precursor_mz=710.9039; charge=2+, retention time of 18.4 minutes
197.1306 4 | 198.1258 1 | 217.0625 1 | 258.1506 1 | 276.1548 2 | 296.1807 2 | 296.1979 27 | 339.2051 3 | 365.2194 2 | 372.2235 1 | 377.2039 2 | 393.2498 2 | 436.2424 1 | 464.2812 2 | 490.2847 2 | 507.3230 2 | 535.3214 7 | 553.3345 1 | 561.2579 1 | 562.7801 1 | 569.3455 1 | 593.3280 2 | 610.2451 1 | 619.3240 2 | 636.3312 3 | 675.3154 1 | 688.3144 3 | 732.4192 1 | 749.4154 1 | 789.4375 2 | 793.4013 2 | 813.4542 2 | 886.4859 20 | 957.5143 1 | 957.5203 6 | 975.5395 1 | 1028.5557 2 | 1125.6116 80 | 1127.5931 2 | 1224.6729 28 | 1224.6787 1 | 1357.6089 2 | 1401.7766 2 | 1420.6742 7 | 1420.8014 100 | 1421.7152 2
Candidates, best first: {"PVVPAAPGLELTEK": 0.99}
Molecular formula: C65H109N15O20 | Theoretical neutral mass: 1419.7973 Da | Mass error: -2.9 ppm | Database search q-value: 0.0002 | From protein: Dihydrolipoyl dehydrogenase (Amuc_1689, B2UM63) | Taxon: Akkermansia muciniphila | Precursor neutral mass: 1419.793 Da
Ion assignments: b2 at 197.1306; y2 at 276.1548; b3 at 296.1979; y3 at 377.2039; b4 at 393.2498; b5 at 464.2812; y4 at 490.2847; b6 at 535.3214; y5 at 619.3240; y6 at 732.4192; y7 at 789.4375; y8 at 886.4859; y9 at 957.5203; y10 at 1028.5557; y11 at 1125.6116; y12 at 1224.6787; p at 1420.8014

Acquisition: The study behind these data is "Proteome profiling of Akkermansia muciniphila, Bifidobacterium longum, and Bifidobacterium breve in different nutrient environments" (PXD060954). Material from Akkermansia muciniphila ATCC BAA-835 was analysed. Conditions of this sample: strain: ATCC BAA-835; treatment: monoculture; medium: BHI base medium; material: cell pellet; time: 24 h. The proteins were cleaved with trypsin. The peptides were measured on timsTOF Pro.